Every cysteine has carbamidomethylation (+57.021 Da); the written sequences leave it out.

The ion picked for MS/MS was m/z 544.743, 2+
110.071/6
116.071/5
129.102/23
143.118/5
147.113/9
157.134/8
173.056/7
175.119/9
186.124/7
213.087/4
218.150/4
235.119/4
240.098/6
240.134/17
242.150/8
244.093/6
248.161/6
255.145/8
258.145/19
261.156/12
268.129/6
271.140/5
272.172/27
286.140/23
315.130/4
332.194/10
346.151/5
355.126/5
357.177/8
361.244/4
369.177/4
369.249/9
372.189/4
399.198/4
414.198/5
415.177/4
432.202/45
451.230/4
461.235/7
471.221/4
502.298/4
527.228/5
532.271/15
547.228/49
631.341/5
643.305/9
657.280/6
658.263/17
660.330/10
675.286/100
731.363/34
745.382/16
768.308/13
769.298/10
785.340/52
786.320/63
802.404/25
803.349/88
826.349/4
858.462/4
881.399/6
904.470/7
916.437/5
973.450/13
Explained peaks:
- 173.056: b2
- 175.119: y1
- 242.150: int(LQ)
- 244.093: int(QD)
- 255.145: y2-17
- 258.145: a3
- 268.129: b3-18
- 272.172: y2
- 286.140: b3
- 414.198: b4
- 415.177: y3-17
- 432.202: y3
- 547.228: y4
- 657.280: b6
- 658.263: y5-17
- 675.286: y5
- 785.340: y6-18
- 786.320: y6-17
- 803.349: y6
- 916.437: y7
- 973.450: y8
Peptide matches:
  N[Deamidated]GLQQDCPR, confident, 99%
Chemical formula: C42H69N15O17S
Calculated monoisotopic mass: 1087.4717 Da
Intensity explained: 61%
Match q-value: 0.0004
Residues the ladder does not order: none

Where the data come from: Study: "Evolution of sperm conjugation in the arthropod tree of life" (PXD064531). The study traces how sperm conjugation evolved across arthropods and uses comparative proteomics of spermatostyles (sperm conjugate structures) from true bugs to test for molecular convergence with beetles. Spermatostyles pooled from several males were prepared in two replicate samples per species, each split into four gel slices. Recorded for this sample: organism: Cuerna striata; material: spermatostyles (pooled from several males); extract: SDS-PAGE gel slice, in-gel tryptic digest; fraction: gel slice 2. Digestion of the proteins employed trypsin. Acquisition was done on Orbitrap Fusion Lumos.